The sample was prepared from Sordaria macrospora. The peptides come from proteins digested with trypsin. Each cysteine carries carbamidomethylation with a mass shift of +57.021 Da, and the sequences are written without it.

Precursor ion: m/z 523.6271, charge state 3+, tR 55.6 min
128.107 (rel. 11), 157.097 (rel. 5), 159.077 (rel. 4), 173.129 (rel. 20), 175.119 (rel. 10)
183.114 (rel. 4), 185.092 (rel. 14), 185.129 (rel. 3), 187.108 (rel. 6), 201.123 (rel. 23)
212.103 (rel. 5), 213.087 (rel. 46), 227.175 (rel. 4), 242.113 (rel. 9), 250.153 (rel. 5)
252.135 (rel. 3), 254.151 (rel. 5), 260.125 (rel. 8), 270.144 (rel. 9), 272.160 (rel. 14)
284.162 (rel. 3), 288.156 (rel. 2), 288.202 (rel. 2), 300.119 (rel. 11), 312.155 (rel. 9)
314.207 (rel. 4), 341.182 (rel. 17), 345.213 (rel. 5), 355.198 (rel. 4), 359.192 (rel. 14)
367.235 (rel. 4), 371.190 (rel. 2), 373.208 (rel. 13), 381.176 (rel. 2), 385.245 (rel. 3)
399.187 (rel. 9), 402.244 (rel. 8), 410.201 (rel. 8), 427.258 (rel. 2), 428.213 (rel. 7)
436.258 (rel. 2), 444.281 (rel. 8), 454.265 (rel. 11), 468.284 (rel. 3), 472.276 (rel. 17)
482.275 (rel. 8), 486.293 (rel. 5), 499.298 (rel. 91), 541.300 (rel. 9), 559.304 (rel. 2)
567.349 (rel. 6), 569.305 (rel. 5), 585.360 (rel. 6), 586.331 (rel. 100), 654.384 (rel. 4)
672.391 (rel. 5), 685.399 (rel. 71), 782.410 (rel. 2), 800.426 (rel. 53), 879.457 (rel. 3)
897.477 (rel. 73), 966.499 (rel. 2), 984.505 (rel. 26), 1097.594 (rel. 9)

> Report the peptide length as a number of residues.
It contains 15 residues.

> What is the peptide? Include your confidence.
- VTSAILSPDVSPNLR (confidence 99%)

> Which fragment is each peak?
586.331 y5; 499.298 y4; 897.477 y8; 685.399 y6; 800.426 y7; 213.087 internal PD; 984.505 y9; 201.123 b2; 173.129 a2; 472.276 b5; 341.182 b4-H2O; 272.160 internal SAI; 185.092 internal SP; 359.192 b4; 373.208 internal TSAI; 300.119 internal SPD; 454.265 b5-H2O; 175.119 y1; 312.155 internal PDV; 399.187 internal SPDV; 270.144 b3-H2O; 242.113 internal TSA-H2O; 1097.594 y10; 482.275 y4-NH3; 260.125 internal TSA; 444.281 a5; 402.244 y3; 567.349 b6-H2O; 585.360 b6; 187.108 internal VS; 250.153 y4^2+; 212.103 internal PN; 254.151 internal SAI-H2O; 569.305 y5-NH3; 157.097 internal SP-CO; 672.391 b7; 183.114 b2-H2O; 227.175 internal IL; 314.207 internal ILS; 159.077 internal SA; 654.384 b7-H2O; 185.129 internal AI; 385.245 internal SAIL; 284.162 internal VSP; 288.202 y2; 966.499 y9-H2O; 288.156 b3; 782.410 y7-H2O

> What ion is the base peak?
m/z 586.331: y5, the last 5 residues (SPNLR), charge 1+.

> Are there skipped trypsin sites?
Missed sites: 0.

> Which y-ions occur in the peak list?
y1, y2, y3, y4, y5, y6, y7, y8, y9 and y10.